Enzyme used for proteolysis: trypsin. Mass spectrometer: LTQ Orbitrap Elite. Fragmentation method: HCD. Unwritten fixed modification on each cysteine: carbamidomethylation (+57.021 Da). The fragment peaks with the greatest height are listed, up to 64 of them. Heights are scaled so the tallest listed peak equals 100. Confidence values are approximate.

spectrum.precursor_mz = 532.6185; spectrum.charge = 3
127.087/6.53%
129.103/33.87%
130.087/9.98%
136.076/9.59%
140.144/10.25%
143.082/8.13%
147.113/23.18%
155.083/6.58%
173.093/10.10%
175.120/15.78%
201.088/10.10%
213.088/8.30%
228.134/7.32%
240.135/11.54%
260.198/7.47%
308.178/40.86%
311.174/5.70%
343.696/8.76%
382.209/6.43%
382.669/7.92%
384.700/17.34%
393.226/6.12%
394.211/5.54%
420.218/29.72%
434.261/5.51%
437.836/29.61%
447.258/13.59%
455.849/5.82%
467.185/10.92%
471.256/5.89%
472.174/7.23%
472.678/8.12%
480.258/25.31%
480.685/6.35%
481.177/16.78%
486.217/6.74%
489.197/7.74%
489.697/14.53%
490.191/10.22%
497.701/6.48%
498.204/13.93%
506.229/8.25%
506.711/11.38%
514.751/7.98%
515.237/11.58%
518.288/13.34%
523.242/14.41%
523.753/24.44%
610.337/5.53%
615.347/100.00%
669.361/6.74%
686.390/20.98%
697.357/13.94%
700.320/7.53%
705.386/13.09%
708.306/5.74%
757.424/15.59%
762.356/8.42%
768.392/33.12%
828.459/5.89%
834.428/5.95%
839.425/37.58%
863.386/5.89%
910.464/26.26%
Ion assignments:
- 147.11: y1+ +K
- 447.26: y5+
- 615.35: y7+ +PA
- 308.18: y7++
- 686.39: y8+ +A
- 343.70: y8++
- 757.42: y9+ +A
- 828.46: y10+ +A
- 201.09: b2+ +AE
- 697.36: b7+
- 768.39: b8+ +A
- 384.70: b8++
- 839.43: b9+ +A
- 420.22: b9++
- 910.46: b10+ +A
- 129.10: y1-H2O+
- 130.09: y1-NH3+
- 669.36: y8-NH3+
- 173.09: a2+
- 143.08: int AA
- 240.14: int PAA
- 311.17: int PAAA
- 382.21: int PAAAA
Sequence: AEEKPAAAAAAPAASAAK
Est. probability: 0.99
Modified residues: none
Mass error: +1.4 ppm
Cleavages seen: 8 of 17
Order not shown by the fragments: A1-E2, E3-A7, P12-A13, A14-A17